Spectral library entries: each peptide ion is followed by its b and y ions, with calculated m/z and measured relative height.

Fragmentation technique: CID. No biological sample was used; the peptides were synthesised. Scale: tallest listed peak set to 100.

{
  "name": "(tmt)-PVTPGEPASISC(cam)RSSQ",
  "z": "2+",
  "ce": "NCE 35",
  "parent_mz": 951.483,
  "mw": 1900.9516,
  "mz": [327.22,426.29,477.24,527.34,637.27,681.41,688.32,724.30,791.42,810.46,834.93,837.39,878.45,907.51,924.42,978.55,995.46,1065.58,1092.51,1178.66,1221.55,1265.69,1278.57,1375.63,1425.72,1476.67,1575.74],
  "h": [3,41,3,67,4,5,1,21,19,74,6,6,38,5,10,9,2,7,77,10,3,4,5,100,1,20,3],
  "label": ["b1","b2","y4","b3","y5","b5","y13^2","y6","b13^2","b6","b14^2","y7","b15^2","b7","y8","b8","y9","b9","y10","b10","y11","b11","y12","y13","b12","y14","y15"]
}

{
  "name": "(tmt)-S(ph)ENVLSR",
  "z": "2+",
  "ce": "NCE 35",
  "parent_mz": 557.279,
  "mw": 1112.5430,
  "mz": [175.12,237.66,262.15,294.68,359.20,375.24,397.17,474.30,526.21,588.35,640.25,717.39,739.32,852.41,939.44],
  "h": [59,1,32,5,13,98,42,52,93,77,40,71,100,62,17],
  "label": ["y1","y4^2","y2","y5^2","y6^2","y3","b1","y4","b2","y5","b3","y6","b4","b5","b6"]
}

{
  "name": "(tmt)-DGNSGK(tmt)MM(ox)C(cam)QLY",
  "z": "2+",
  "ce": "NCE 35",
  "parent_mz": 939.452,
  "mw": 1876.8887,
  "mz": [345.20,402.22,509.29,516.26,574.81,583.25,603.29,648.33,660.32,728.34,730.29,738.85,767.36,792.37,848.91,861.33,1017.57,1148.61,1218.59,1275.61,1295.65,1362.64,1476.68,1533.71],
  "h": [36,4,8,9,12,2,8,9,6,11,4,2,3,66,100,13,15,12,2,6,3,6,2,22],
  "label": ["b1","b2","b6^2","b3","b7^2","y4","b4","b8^2","b5","b9^2","y5","y10^2","y11^2","b10^2","b11^2","y6","b6","b7","y7","y8","b8","y9","y10","y11"]
}

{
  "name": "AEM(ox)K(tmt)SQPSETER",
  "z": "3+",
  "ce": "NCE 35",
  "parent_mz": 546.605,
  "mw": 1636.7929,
  "mz": [201.09,348.12,353.19,359.67,396.71,405.21,460.74,509.27,534.25,621.28,645.85,705.38,718.34,719.36,732.35,846.40,920.47,933.43],
  "h": [2,2,11,15,6,10,88,1,3,2,3,2,100,44,1,2,5,2],
  "label": ["b2","b3","b4^2","y6^2","b5^2","y3","b6^2","b7^2","y4","y5","y9^2","b4","y6","y10^2","b11^2","y7","b6","y8"]
}

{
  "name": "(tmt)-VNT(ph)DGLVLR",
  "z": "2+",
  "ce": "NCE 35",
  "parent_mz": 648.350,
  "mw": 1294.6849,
  "mz": [288.20,329.24,387.27,427.21,443.28,500.36,557.38,624.30,672.40,739.32,796.34,853.42,909.43,967.46,1008.50,1121.58],
  "h": [11,7,11,2,5,6,100,11,59,58,3,1,14,4,10,10],
  "label": ["y2","b1","y3","y7^2","b2","y4","y5","b3","y6","b4","b5","y7","b6","y8","b7","b8"]
}

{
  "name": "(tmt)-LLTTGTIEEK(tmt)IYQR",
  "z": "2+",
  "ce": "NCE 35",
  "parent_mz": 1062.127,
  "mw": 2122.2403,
  "mz": [343.25,456.34,466.24,557.39,579.32,597.84,654.38,658.43,704.90,715.46,733.41,772.97,783.94,816.50,829.51,834.46,891.00,911.04,929.59,936.58,975.07,1065.63,1187.67,1194.67,1307.75,1408.80,1465.82,1544.93,1566.87,1658.01,1667.92,1781.00,1821.08,1949.14],
  "h": [48,62,16,44,14,2,4,24,5,29,15,36,12,52,32,12,30,24,34,100,51,43,46,57,36,26,70,19,57,15,78,59,8,26],
  "label": ["b1","b2","y3","b3","y4","y7^2","y8^2","b4","y9^2","b5","y10^2","b10^2","y11^2","b6","b11^2","y12^2","y13^2","b12^2","b7","y5","b13^2","y6","b9","y7","y8","y9","y10","b10","y11","b11","y12","y13","b12","b13"]
}

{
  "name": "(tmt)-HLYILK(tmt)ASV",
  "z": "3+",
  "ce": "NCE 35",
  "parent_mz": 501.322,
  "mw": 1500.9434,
  "mz": [205.12,276.16,322.19,367.23,373.75,378.73,430.29,435.28,480.31,613.90,633.41,643.38,649.42,692.94,746.50,756.46,859.58],
  "h": [8,5,32,5,8,68,16,32,27,100,27,35,54,8,27,19,8],
  "label": ["y2","y3","b3^2","b1","y5^2","b4^2","y6^2","b5^2","b2","b6^2","y4","b3","b7^2","b8^2","y5","b4","y6"]
}

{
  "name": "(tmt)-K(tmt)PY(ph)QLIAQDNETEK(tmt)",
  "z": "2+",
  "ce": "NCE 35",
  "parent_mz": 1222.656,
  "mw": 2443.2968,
  "mz": [376.28,505.32,546.77,582.29,587.43,606.37,638.83,684.48,735.41,740.92,759.40,798.43,849.45,855.46,880.92,927.51,929.45,964.48,970.50,1035.02,1055.57,1092.54,1163.57,1168.65,1276.66,1281.74,1352.77,1389.74,1480.83,1517.80,1595.86,1709.90,1760.83,1838.95,1857.88],
  "h": [11,3,3,7,100,10,18,3,10,3,1,15,47,7,9,4,10,15,9,18,6,10,53,15,10,25,7,6,9,2,31,1,22,5,51],
  "label": ["y1","y2","y7^2","y8^2","b1","y3","y9^2","b2","y4","b8^2","y11^2","b9^2","y5","b10^2","y12^2","b3","y13^2","y6","b12^2","b13^2","b4","y7","y8","b5","y9","b6","b7","y10","b8","y11","b9","b10","y12","b11","y13"]
}

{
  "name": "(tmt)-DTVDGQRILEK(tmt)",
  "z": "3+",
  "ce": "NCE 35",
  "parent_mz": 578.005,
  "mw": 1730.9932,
  "mz": [345.20,376.28,444.30,446.24,501.26,505.32,536.84,545.31,557.81,594.35,614.35,618.40,643.89,660.34,678.87,694.41,717.36,731.49,845.42],
  "h": [5,9,1,2,11,8,100,6,2,1,2,10,2,65,7,14,2,8,2],
  "label": ["b1","y1","y5^2","b2","b7^2","y2","y7^2","b3","b8^2","y8^2","b9^2","y3","y9^2","b4","b10^2","y10^2","b5","y4","b6"]
}